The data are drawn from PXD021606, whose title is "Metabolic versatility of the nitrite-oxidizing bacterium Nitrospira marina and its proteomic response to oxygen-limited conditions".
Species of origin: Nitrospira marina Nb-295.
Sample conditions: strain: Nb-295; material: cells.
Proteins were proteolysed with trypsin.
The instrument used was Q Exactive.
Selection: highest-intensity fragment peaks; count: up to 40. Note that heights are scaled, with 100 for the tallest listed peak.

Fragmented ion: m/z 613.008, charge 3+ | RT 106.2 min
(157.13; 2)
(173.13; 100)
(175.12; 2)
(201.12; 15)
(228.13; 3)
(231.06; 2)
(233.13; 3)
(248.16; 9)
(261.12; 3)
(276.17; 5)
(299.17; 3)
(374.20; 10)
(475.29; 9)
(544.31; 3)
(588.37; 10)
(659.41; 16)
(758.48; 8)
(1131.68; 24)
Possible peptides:
1) TVDDFKPYLVALNLTK (90%)
Mods: none; Chemical formula: C86H137N19O25; Matched intensity: 98%; Bond coverage: 7 of 15; Order not shown by the fragments: T1-V2, D3-K6, P7-L9, N13-L14, T15-K16
Marked peaks: 248.16 = y2, 475.29 = y4, 588.37 = y5, 659.41 = y6, 758.48 = y7, 1131.68 = y10, 201.12 = b2, 173.13 = a2, 228.13 = int. LN, 231.06 = int. DD, 233.13 = int. PY-CO, 261.12 = int. PY, 276.17 = int. FK, 299.17 = int. ALN, 374.20 = int. PYL, 544.31 = int. PYLVA